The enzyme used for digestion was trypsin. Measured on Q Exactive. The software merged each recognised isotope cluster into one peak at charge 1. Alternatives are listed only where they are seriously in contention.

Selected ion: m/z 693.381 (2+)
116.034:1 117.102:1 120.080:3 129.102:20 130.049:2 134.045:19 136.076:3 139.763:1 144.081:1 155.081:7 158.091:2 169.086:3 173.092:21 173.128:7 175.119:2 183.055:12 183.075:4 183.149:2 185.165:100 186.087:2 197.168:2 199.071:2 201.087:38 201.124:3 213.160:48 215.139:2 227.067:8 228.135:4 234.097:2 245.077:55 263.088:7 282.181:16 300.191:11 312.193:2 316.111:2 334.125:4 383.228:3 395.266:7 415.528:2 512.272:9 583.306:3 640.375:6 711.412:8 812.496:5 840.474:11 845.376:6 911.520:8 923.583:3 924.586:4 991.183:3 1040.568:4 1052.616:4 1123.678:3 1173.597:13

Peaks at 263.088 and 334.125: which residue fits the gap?
Difference 71.037, in line with alanine (A) (residue mass 71.037).

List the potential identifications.
IVSIKPLTAEAED
Assignment confidence: 99%

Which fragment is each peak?
- 116.034: y1-18
- 134.045: y1
- 155.081: internal TA-18
- 173.092: internal TA
- 173.128: internal SI-28
- 183.075: internal AE-18
- 185.165: a2
- 201.087: internal AE
- 201.124: internal SI
- 213.160: b2
- 215.139: internal LT
- 245.077: y2-18
- 263.088: y2
- 282.181: b3-18
- 300.191: b3
- 312.193: internal PLT
- 316.111: y3-18
- 334.125: y3
- 383.228: internal PLTA
- 395.266: b4-18
- 512.272: internal PLTAE
- 583.306: internal PLTAEA
- 845.376: y8
- 923.583: b9
- 1052.616: b10
- 1123.678: b11
- 1173.597: y11